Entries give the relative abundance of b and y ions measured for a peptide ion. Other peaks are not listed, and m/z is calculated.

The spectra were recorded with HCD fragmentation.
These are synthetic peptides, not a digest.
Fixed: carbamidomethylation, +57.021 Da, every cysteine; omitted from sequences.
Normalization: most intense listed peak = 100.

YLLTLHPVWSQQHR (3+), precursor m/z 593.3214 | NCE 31
* 175.119   8% (y1)
* 277.155   31% (b2)
* 312.178   4% (y2)
* 390.239   2% (b3)
* 421.207   3% (y6²⁺)
* 440.236   3% (y3)
* 491.286   2% (b4)
* 519.267   17% (y8²⁺)
* 568.295   4% (y4)
* 587.797   25% (y9²⁺)
* 644.339   6% (y10²⁺)
* 655.327   11% (y5)
* 694.863   20% (y11²⁺)
* 741.429   1% (b6)
* 751.405   78% (y12²⁺)
* 807.947   17% (y13²⁺)
* 841.406   17% (y6)
* 940.475   7% (y7)
* 1037.528   100% (y8)
* 1174.586   6% (y9)

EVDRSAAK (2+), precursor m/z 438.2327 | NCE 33
* 147.113   100% (y1)
* 218.150   26% (y2)
* 229.118   4% (b2)
* 266.664   7% (y5²⁺)
* 289.187   4% (y3)
* 373.711   15% (y7²⁺)
* 376.219   9% (y4)
* 500.246   8% (b4)
* 532.320   16% (y5)
* 587.278   12% (b5)
* 647.347   55% (y6)
* 658.315   51% (b6)
* 729.353   71% (b7)
* 746.416   21% (y7)

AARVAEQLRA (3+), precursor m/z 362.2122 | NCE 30
* 143.081   11% (b2)
* 235.148   21% (b5²⁺)
* 246.156   40% (y2)
* 299.183   46% (b3)
* 359.240   89% (y3)
* 398.251   39% (b4)
* 469.288   100% (b5)
* 471.778   47% (y8²⁺)
* 487.299   97% (y4)
* 498.291   59% (b9²⁺)
* 507.296   73% (y9²⁺)
* 598.331   63% (b6)
* 616.341   40% (y5)
* 726.389   12% (b7)

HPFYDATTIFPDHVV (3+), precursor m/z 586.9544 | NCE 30
* 118.086   28% (y1)
* 217.155   4% (y2)
* 235.119   28% (b2)
* 283.650   16% (y5²⁺)
* 354.214   24% (y3)
* 382.187   3% (b3)
* 469.241   7% (y4)
* 545.251   7% (b4)
* 566.293   100% (y5)
* 597.285   8% (b10²⁺)
* 660.278   19% (b5)
* 703.325   4% (b12²⁺)
* 713.362   94% (y6)
* 731.315   26% (b6)
* 826.446   12% (y7)
* 832.362   10% (b7)
* 933.410   28% (b8)
* 1046.494   13% (b9)